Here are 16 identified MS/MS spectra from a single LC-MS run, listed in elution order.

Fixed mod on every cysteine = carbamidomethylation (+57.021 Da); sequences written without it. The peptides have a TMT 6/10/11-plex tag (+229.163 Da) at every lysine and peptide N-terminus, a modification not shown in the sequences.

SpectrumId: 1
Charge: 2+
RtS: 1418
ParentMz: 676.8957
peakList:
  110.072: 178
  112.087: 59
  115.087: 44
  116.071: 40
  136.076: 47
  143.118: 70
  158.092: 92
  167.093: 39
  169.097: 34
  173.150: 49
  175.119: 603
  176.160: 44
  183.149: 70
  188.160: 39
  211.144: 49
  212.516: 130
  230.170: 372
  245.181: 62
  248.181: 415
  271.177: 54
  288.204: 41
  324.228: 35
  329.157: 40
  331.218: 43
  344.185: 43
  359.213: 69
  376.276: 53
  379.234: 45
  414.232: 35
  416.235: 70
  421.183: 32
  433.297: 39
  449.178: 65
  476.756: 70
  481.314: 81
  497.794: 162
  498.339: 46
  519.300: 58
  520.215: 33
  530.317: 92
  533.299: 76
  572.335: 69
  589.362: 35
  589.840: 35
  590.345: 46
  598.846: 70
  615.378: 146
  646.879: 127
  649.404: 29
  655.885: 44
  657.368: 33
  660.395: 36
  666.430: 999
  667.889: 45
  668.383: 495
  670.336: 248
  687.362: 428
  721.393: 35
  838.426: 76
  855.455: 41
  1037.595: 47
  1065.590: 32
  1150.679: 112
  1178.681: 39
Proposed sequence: EGRDPAPILR
How sure: firm, 99%
Interpreted peaks: 112.087 = imm R-NH3 | 158.092 = y1-NH3 | 169.097 = internal PA | 175.119 = y1 | 183.149 = internal PI-CO | 211.144 = internal PI | 230.170 = whole tag | 271.177 = y2-NH3 | 288.204 = y2 | 324.228 = internal PIL | 329.157 = internal GRD | 331.218 = a1 | 359.213 = b1 | 379.234 = internal PAPI | 416.235 = b2 | 476.756 = b7^2 | 481.314 = y4-NH3 | 497.794 = y9^2 | 498.339 = y4 | 533.299 = b8^2 | 572.335 = b3 | 589.840 = b9^2 | 590.345 = b9^2+i | 649.404 = y6-NH3 | 666.430 = y6 | 667.889 = prec-H2O^2 | 668.383 = prec-NH3^2 | 670.336 = b4-NH3 | 687.362 = b4 | 838.426 = b6-NH3 | 855.455 = b6 | 1037.595 = a8 | 1065.590 = b8 | 1150.679 = a9 | 1178.681 = b9

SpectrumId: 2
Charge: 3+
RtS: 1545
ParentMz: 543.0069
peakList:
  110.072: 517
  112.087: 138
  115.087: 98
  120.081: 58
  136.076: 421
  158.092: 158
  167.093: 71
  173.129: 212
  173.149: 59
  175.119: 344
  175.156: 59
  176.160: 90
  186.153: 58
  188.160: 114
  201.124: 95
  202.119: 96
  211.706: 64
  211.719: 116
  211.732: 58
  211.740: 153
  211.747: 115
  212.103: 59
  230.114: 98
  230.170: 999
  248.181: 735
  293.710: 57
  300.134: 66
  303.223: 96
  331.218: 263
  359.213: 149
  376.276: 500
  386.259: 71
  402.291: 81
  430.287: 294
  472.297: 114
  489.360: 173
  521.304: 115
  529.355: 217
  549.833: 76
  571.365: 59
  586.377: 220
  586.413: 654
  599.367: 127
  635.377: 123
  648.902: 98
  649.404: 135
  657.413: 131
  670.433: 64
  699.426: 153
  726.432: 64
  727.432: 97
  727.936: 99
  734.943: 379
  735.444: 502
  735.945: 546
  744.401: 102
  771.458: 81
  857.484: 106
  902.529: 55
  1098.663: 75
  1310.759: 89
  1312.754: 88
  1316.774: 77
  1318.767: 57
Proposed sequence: TVVGANNRPLK
How sure: firm, 99%
Interpreted peaks: 112.087 = imm R-NH3 | 230.170 = whole tag | 293.710 = y3^2 | 303.223 = a1 | 331.218 = b1 | 376.276 = y1 | 402.291 = a2 | 430.287 = b2 | 489.360 = y2 | 521.304 = b8^2 | 529.355 = b3 | 549.833 = y8^2 | 586.377 = b4 | 586.413 = y3 | 599.367 = y9^2 | 648.902 = y10^2 | 649.404 = y10^2+i | 657.413 = b5 | 771.458 = b6 | 1098.663 = y8

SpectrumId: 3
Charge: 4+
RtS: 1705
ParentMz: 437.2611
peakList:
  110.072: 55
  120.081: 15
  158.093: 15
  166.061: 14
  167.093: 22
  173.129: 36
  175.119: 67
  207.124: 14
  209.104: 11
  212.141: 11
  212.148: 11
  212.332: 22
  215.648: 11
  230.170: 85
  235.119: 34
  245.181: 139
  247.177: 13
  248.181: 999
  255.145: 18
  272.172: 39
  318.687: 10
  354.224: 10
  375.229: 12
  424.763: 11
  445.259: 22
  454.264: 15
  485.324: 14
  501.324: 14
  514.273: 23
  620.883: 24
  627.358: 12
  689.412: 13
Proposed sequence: ASLPHATIVLNQPR
How sure: good, 90%
Interpreted peaks: 110.072 = imm H | 158.093 = y1-NH3 | 175.119 = y1 | 230.170 = whole tag | 255.145 = y2-NH3 | 272.172 = y2 | 445.259 = b7-H2O^2 | 454.264 = b7^2 | 501.324 = b3 | 514.273 = y4 | 627.358 = y5

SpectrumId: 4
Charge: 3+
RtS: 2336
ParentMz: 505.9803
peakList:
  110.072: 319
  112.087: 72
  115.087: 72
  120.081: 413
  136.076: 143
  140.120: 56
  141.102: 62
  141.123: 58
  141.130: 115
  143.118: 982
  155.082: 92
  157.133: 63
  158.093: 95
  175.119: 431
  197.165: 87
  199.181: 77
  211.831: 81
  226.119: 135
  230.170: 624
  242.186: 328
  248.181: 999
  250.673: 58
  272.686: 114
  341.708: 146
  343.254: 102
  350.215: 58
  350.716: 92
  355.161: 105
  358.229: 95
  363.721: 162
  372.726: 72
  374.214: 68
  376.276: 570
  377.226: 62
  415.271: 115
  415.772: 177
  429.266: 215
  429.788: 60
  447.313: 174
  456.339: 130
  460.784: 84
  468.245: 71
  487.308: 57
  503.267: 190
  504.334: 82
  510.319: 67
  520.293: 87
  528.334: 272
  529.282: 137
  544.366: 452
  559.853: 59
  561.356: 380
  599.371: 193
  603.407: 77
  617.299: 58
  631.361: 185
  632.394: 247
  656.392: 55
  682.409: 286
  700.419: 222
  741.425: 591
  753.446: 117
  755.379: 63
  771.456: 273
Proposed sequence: QAVATAIAGQK
How sure: firm, 99%
Interpreted peaks: 230.170 = whole tag | 358.229 = b1 | 376.276 = y1 | 429.266 = b2 | 487.308 = y2-NH3 | 504.334 = y2 | 510.319 = b3-H2O | 528.334 = b3 | 561.356 = y3 | 599.371 = b4 | 632.394 = y4 | 682.409 = b5-H2O | 700.419 = b5 | 753.446 = b6-H2O | 771.456 = b6

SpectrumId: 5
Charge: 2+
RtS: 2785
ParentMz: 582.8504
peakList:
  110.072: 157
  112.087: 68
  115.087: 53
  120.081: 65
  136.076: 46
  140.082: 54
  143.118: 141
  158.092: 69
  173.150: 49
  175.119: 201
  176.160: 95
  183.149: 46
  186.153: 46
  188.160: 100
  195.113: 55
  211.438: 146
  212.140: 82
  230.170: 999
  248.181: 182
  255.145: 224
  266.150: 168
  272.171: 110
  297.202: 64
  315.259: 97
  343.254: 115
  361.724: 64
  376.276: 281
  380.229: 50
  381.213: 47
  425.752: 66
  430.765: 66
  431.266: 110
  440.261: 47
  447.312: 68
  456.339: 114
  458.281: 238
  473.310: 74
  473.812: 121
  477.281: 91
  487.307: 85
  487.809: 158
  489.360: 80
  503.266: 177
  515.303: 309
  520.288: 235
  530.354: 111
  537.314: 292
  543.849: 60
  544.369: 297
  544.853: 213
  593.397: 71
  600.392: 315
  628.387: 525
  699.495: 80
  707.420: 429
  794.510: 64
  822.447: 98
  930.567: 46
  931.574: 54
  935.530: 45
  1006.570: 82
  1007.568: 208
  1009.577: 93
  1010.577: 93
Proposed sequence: LDGIPPAPR
How sure: firm, 99%
Interpreted peaks: 112.087 = imm R-NH3 | 158.092 = y1-NH3 | 175.119 = y1 | 230.170 = whole tag | 255.145 = y2-NH3 | 266.150 = internal PPA | 272.171 = y2 | 315.259 = a1 | 343.254 = b1 | 440.261 = y4 | 458.281 = b2 | 487.307 = a3 | 515.303 = b3 | 520.288 = y5-NH3 | 537.314 = y5 | 600.392 = a4 | 628.387 = b4 | 707.420 = y7 | 822.447 = y8

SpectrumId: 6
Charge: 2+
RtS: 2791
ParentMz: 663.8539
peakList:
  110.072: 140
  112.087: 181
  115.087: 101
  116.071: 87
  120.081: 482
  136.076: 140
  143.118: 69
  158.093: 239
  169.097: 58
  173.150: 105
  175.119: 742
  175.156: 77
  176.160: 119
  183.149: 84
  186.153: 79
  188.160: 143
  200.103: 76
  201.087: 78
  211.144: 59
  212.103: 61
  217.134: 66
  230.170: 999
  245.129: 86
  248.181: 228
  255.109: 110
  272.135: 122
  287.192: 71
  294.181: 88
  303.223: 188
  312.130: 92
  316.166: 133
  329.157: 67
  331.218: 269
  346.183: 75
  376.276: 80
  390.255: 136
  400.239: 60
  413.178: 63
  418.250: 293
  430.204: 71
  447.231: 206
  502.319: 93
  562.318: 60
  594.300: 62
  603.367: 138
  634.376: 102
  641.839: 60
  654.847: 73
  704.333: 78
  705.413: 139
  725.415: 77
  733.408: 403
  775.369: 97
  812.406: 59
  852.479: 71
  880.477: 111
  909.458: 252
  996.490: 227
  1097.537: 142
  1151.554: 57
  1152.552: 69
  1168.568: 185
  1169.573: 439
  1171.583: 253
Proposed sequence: TSPFAFTGNR
How sure: firm, 99%
Interpreted peaks: 112.087 = imm R-NH3 | 120.081 = imm F | 158.093 = y1-NH3 | 175.119 = y1 | 217.134 = internal PF-CO | 230.170 = whole tag | 245.129 = internal PF | 272.135 = y2-NH3 | 303.223 = a1 | 316.166 = internal PFA | 329.157 = y3-NH3 | 331.218 = b1 | 346.183 = y3 | 390.255 = a2 | 400.239 = b2-H2O | 418.250 = b2 | 430.204 = y4-NH3 | 447.231 = y4 | 594.300 = y5 | 654.847 = prec-H2O^2 | 705.413 = a5 | 733.408 = b5 | 812.406 = y7 | 852.479 = a6 | 880.477 = b6 | 909.458 = y8 | 996.490 = y9

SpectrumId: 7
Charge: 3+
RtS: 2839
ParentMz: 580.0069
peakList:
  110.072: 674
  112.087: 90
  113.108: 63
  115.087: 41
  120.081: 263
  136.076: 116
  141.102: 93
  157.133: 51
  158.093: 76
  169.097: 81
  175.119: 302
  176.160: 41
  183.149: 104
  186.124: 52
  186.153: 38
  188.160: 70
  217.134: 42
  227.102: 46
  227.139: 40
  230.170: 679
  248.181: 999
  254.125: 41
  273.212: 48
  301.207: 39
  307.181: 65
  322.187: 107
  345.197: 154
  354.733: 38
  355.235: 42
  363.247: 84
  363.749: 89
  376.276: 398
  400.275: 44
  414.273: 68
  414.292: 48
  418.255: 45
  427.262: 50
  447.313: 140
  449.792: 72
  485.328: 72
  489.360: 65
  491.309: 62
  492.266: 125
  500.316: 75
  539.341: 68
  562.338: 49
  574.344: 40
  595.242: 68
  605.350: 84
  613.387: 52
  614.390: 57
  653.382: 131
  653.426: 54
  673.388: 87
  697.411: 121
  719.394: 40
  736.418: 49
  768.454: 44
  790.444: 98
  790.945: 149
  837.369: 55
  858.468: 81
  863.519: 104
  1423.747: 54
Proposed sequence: DFLNRPINYK
How sure: firm, 99%
Interpreted peaks: 112.087 = imm R-NH3 | 120.081 = imm F | 136.076 = imm Y | 230.170 = whole tag | 345.197 = b1 | 376.276 = y1 | 492.266 = b2 | 539.341 = y2 | 605.350 = b3 | 653.382 = y3 | 697.411 = y9^2 | 719.394 = b4 | 858.468 = b5-NH3 | 863.519 = y5

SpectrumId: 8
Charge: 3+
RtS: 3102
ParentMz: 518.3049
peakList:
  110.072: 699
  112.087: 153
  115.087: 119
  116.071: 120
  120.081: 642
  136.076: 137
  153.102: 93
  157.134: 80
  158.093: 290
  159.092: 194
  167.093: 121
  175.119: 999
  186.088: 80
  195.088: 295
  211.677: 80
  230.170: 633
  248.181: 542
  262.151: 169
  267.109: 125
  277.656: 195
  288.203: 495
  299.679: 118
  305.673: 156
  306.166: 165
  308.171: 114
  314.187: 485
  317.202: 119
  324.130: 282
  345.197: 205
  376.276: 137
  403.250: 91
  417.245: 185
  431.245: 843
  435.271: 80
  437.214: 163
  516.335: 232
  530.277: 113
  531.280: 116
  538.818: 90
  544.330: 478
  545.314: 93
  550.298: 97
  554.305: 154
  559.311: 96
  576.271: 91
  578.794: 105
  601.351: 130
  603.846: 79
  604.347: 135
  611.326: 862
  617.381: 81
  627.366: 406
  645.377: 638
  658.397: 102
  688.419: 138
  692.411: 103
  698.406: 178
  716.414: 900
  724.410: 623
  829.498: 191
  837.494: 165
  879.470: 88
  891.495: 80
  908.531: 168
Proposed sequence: SNLTAIIGHELR
How sure: firm, 99%
Interpreted peaks: 110.072 = imm H | 112.087 = imm R-NH3 | 158.093 = y1-NH3 | 167.093 = internal GH-CO | 175.119 = y1 | 195.088 = internal GH | 230.170 = whole tag | 267.109 = internal HE | 277.656 = y4^2 | 288.203 = y2 | 306.166 = y5^2 | 308.171 = internal IGH | 317.202 = b1 | 324.130 = internal GHE | 403.250 = a2 | 417.245 = y3 | 431.245 = b2 | 437.214 = internal IGHE | 516.335 = a3 | 544.330 = b3 | 554.305 = y4 | 611.326 = y5 | 617.381 = a4 | 627.366 = b4-H2O | 645.377 = b4 | 688.419 = a5 | 698.406 = b5-H2O | 716.414 = b5 | 724.410 = y6 | 829.498 = b6 | 837.494 = y7 | 908.531 = y8

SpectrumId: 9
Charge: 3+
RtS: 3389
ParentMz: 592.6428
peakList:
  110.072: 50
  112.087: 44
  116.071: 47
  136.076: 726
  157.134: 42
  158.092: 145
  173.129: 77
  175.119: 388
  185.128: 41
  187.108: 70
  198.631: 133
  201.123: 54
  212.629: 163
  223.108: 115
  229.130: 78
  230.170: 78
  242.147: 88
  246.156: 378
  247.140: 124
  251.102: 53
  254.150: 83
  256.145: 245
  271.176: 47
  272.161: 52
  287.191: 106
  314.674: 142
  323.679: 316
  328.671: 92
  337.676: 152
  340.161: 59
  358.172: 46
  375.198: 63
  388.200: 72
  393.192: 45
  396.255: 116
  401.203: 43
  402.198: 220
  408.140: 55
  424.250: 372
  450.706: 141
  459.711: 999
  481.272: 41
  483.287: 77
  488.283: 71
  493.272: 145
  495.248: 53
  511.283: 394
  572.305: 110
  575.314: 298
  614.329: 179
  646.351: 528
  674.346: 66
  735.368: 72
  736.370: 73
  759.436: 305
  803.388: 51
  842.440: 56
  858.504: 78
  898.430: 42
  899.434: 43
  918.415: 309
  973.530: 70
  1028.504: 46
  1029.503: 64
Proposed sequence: GHSYEDVLASIEAR
How sure: firm, 99%
Interpreted peaks: 110.072 = imm H | 112.087 = imm R-NH3 | 136.076 = imm Y | 157.134 = internal LA-CO | 158.092 = y1-NH3 | 173.129 = internal SI-CO | 175.119 = y1 | 185.128 = internal LA | 201.123 = internal SI | 212.629 = b2^2 | 223.108 = internal SY-CO | 229.130 = y2-NH3 | 230.170 = whole tag | 246.156 = y2 | 247.140 = b3-H2O^2 | 251.102 = internal SY | 254.150 = internal LAS-H2O | 256.145 = b3^2 | 272.161 = internal LAS | 287.191 = b1 | 314.674 = y6-H2O^2 | 323.679 = y6^2 | 328.671 = b4-H2O^2 | 337.676 = b4^2 | 358.172 = y3-NH3 | 375.198 = y3 | 393.192 = b5-H2O^2 | 396.255 = a2 | 401.203 = internal ASIE | 402.198 = b5^2 | 408.140 = internal YED | 424.250 = b2 | 450.706 = b6-H2O^2 | 459.711 = b6^2 | 483.287 = a3 | 488.283 = y4 | 493.272 = b3-H2O | 511.283 = b3 | 575.314 = y5 | 646.351 = y6 | 674.346 = b4 | 759.436 = y7 | 803.388 = b5 | 858.504 = y8 | 918.415 = b6 | 973.530 = y9

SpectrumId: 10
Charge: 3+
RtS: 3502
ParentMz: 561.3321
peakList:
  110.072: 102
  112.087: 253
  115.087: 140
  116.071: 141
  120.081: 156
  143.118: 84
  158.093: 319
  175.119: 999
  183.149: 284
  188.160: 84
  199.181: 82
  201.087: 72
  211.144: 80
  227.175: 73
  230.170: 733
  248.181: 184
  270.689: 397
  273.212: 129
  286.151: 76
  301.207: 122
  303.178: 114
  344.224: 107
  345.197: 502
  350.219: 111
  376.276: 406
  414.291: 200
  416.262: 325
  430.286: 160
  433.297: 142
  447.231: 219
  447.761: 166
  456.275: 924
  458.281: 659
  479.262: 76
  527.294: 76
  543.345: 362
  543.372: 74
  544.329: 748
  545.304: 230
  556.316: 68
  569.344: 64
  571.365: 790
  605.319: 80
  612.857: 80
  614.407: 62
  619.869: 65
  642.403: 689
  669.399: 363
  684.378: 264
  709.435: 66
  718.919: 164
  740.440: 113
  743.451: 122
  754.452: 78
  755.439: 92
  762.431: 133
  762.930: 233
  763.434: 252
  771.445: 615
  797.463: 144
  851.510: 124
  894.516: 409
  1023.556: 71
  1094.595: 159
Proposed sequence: DLLAEPIRELGAR
How sure: firm, 99%
Interpreted peaks: 112.087 = imm R-NH3 | 158.093 = y1-NH3 | 175.119 = y1 | 183.149 = internal PI-CO | 199.181 = internal LL-CO | 201.087 = internal AE | 211.144 = internal PI | 227.175 = internal LL | 230.170 = whole tag | 286.151 = y3-NH3 | 303.178 = y3 | 345.197 = b1 | 416.262 = y4 | 430.286 = a2 | 447.761 = y8-NH3^2 | 456.275 = y8^2 | 458.281 = b2 | 527.294 = y5-H2O | 543.372 = a3 | 545.304 = y5 | 556.316 = y10^2 | 569.344 = b8^2 | 571.365 = b3 | 612.857 = y11^2 | 614.407 = a4 | 642.403 = b4 | 669.399 = y12^2 | 684.378 = y6-NH3 | 718.919 = b11^2 | 743.451 = a5 | 771.445 = b5 | 797.463 = y7-NH3 | 894.516 = y8-NH3 | 1023.556 = y9-NH3 | 1094.595 = y10-NH3

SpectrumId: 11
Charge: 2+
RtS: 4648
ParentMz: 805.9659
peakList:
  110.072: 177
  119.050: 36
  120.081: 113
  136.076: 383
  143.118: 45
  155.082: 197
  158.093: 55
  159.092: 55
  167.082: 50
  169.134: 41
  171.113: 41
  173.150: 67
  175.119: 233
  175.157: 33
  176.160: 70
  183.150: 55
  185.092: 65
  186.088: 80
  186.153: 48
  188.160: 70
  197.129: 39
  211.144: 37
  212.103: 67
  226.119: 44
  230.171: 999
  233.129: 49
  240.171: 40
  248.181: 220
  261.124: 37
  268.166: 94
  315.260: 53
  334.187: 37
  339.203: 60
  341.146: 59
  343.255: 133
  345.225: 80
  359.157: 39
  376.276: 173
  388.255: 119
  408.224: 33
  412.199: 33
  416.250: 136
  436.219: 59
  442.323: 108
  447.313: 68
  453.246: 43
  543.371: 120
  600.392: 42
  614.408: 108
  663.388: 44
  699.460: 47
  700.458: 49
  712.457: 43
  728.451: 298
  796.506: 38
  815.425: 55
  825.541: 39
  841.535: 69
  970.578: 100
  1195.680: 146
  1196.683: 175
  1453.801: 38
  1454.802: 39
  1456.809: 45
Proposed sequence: WPSTNPLAQVLR
How sure: good, 90%
Interpreted peaks: 158.093 = y1-NH3 | 159.092 = imm W | 175.119 = y1 | 230.171 = whole tag | 388.255 = a1 | 416.250 = b1 | 796.506 = y7 | 815.425 = b5 | 1195.680 = y11 | 1196.683 = y11+i

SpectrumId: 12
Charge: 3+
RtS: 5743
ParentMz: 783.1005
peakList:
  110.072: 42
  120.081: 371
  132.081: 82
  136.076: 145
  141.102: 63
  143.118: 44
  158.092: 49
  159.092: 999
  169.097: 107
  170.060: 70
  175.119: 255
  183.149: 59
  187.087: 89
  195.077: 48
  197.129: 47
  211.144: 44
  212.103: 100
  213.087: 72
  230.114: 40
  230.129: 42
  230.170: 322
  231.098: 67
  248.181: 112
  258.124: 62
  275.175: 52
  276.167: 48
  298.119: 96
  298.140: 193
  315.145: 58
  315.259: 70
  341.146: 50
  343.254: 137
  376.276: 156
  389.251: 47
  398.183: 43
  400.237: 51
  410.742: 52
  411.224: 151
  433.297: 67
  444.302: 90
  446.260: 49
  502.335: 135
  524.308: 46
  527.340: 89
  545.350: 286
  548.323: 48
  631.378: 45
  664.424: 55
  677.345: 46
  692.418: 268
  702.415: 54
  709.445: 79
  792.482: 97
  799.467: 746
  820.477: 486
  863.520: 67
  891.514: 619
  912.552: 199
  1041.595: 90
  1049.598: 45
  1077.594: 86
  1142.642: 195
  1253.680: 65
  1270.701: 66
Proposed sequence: LTTFQAWQTEIPAELLTR
How sure: firm, 99%
Interpreted peaks: 120.081 = imm F | 141.102 = internal PA-CO | 158.092 = y1-NH3 | 159.092 = imm W | 169.097 = internal PA | 175.119 = y1 | 183.149 = internal IP-CO | 211.144 = internal IP | 212.103 = internal QT-H2O | 213.087 = internal TE-H2O | 230.114 = internal QT | 230.129 = internal AW-CO | 230.170 = whole tag | 231.098 = internal TE | 258.124 = internal AW | 276.167 = y2 | 298.140 = internal PAE | 315.145 = internal WQ | 315.259 = a1 | 343.254 = b1 | 389.251 = y3 | 400.237 = y7^2 | 411.224 = internal EIPA | 444.302 = b2 | 502.335 = y4 | 524.308 = internal PAELL | 527.340 = b3-H2O | 545.350 = b3 | 631.378 = y5 | 664.424 = a4 | 692.418 = b4 | 702.415 = y6 | 792.482 = a5 | 799.467 = y7 | 820.477 = b5 | 863.520 = a6 | 891.514 = b6 | 912.552 = y8 | 1041.595 = y9 | 1049.598 = a7 | 1077.594 = b7 | 1142.642 = y10 | 1253.680 = y11-NH3 | 1270.701 = y11

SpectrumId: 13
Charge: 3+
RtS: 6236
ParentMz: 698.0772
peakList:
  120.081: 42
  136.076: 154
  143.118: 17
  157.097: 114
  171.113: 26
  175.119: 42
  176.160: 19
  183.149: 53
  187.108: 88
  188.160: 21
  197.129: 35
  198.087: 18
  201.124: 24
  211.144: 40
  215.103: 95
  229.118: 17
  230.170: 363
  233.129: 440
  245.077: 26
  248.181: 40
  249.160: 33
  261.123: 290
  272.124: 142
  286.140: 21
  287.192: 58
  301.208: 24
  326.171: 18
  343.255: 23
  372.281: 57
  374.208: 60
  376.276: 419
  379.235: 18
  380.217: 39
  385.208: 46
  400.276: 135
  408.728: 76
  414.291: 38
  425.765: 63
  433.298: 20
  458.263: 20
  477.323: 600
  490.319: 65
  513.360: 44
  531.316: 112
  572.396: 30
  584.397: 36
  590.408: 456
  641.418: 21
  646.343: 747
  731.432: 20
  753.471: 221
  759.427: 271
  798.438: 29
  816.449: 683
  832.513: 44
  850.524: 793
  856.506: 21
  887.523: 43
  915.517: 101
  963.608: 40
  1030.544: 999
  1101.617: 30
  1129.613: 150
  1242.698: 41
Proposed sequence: GIMDLGVDVLPYLTK
How sure: firm, 99%
Interpreted peaks: 136.076 = imm Y | 143.118 = internal LG-CO | 157.097 = internal GV | 171.113 = internal LG | 183.149 = internal LP-CO | 187.108 = internal VD-CO | 201.124 = internal DL-CO | 211.144 = internal LP | 215.103 = internal VD | 229.118 = internal DL | 230.170 = whole tag | 233.129 = internal PY-CO | 261.123 = internal PY | 272.124 = internal GVD | 286.140 = internal DLG | 287.192 = b1 | 372.281 = a2 | 374.208 = internal LPY | 376.276 = y1 | 385.208 = internal DLGV | 400.276 = b2 | 425.765 = y5^2 | 477.323 = y2 | 531.316 = b3 | 572.396 = y3-H2O | 590.408 = y3 | 646.343 = b4 | 731.432 = a5 | 753.471 = y4 | 759.427 = b5 | 798.438 = b6-H2O | 816.449 = b6 | 832.513 = y5-H2O | 850.524 = y5 | 887.523 = a7 | 915.517 = b7 | 963.608 = y6 | 1030.544 = b8 | 1101.617 = a9 | 1129.613 = b9 | 1242.698 = b10

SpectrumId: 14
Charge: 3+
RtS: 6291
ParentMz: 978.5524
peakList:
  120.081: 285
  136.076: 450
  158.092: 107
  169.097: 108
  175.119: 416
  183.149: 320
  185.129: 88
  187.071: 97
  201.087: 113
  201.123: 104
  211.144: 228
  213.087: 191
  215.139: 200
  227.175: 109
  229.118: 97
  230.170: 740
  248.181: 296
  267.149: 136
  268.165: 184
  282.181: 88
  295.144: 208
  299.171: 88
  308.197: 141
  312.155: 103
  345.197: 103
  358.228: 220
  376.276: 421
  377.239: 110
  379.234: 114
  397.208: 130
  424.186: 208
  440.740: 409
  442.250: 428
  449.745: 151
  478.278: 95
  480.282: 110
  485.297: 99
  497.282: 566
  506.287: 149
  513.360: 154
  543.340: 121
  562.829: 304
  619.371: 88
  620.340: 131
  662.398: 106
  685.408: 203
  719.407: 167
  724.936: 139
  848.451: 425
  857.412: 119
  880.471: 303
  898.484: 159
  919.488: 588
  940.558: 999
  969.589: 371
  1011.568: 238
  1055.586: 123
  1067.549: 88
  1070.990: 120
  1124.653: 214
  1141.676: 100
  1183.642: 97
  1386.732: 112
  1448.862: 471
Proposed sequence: QPPTSASLLIAVETLQDPGNLGTIIR
How sure: good, 90%
Interpreted peaks: 158.092 = y1-NH3 | 175.119 = y1 | 230.170 = whole tag | 358.228 = b1 | 880.471 = b7-H2O | 898.484 = b7 | 940.558 = y9 | 1011.568 = b8 | 1055.586 = y10 | 1124.653 = b9 | 1183.642 = y11

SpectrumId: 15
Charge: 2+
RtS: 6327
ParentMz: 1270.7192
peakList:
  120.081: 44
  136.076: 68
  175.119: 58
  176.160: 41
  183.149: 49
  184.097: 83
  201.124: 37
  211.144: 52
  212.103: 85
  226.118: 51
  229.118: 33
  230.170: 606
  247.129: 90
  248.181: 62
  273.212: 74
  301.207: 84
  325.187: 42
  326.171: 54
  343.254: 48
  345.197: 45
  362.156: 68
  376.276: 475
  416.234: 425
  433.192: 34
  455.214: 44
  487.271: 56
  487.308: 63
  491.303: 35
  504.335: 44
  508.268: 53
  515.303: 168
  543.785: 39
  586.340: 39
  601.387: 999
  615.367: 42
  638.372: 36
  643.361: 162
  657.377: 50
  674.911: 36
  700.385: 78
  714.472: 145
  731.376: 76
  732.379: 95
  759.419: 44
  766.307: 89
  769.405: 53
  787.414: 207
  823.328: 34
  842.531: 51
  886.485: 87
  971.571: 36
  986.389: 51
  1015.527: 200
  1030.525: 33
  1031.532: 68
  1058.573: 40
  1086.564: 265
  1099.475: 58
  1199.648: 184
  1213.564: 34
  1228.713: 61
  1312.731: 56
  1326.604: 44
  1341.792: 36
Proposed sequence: ADVQGSVEAILGSLEQLPQK
How sure: firm, 99%
Interpreted peaks: 183.149 = internal LP-CO | 201.124 = internal SL | 211.144 = internal LP | 226.118 = internal PQ | 229.118 = internal VE | 230.170 = whole tag | 273.212 = a1 | 301.207 = b1 | 376.276 = y1 | 416.234 = b2 | 487.308 = a3 | 504.335 = y2 | 515.303 = b3 | 601.387 = y3 | 615.367 = a4 | 643.361 = b4 | 700.385 = b5 | 714.472 = y4 | 759.419 = a6 | 769.405 = b6-H2O | 787.414 = b6 | 842.531 = y5 | 886.485 = b7 | 971.571 = y6 | 1015.527 = b8 | 1058.573 = a9 | 1086.564 = b9 | 1199.648 = b10 | 1228.713 = y9 | 1312.731 = b11 | 1341.792 = y10

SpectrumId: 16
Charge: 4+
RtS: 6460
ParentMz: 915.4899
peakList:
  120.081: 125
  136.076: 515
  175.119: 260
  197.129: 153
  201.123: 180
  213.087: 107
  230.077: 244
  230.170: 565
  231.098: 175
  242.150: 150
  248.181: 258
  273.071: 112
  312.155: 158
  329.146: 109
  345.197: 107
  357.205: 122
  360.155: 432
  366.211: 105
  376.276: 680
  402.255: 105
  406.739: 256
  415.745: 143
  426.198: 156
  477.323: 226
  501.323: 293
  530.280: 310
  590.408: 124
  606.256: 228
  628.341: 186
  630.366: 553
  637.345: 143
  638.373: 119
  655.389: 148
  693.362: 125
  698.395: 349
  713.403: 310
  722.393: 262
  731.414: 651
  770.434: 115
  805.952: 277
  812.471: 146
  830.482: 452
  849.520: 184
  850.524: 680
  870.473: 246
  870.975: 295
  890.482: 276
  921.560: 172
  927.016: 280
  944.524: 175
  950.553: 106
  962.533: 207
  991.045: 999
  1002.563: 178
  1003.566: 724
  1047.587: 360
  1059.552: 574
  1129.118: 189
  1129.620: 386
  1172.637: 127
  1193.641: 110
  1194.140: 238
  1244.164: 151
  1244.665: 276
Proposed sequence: ATVETVNDLTEYLGALEATEQTILRPQIQGR
How sure: firm, 99%
Interpreted peaks: 136.076 = imm Y | 175.119 = y1 | 201.123 = internal TV | 213.087 = internal ET-H2O | 230.077 = internal ND | 230.170 = whole tag | 231.098 = internal ET | 242.150 = internal QI | 329.146 = internal VND | 402.255 = b2 | 501.323 = b3 | 630.366 = b4 | 655.389 = y11^2 | 698.395 = y6 | 713.403 = b5-H2O | 731.414 = b5 | 770.434 = y13^2 | 805.952 = y14^2 | 812.471 = b6-H2O | 830.482 = b6 | 870.473 = y15^2 | 870.975 = y15^2+i | 927.016 = y16^2 | 944.524 = b7 | 950.553 = y8-NH3 | 962.533 = y17^2 | 991.045 = y18^2 | 1047.587 = y19^2 | 1059.552 = b8 | 1129.118 = y20^2 | 1129.620 = y20^2+i | 1172.637 = b9 | 1193.641 = y21^2 | 1194.140 = y21^2+i | 1244.164 = y22^2 | 1244.665 = y22^2+i

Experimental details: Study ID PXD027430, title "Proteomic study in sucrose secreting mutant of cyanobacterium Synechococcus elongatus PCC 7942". In terms of species, the sample is from Synechococcus elongatus PCC 7942 = FACHB-805. Peptides were produced with trypsin as the protease. Mass spectrometer: Q Exactive HF.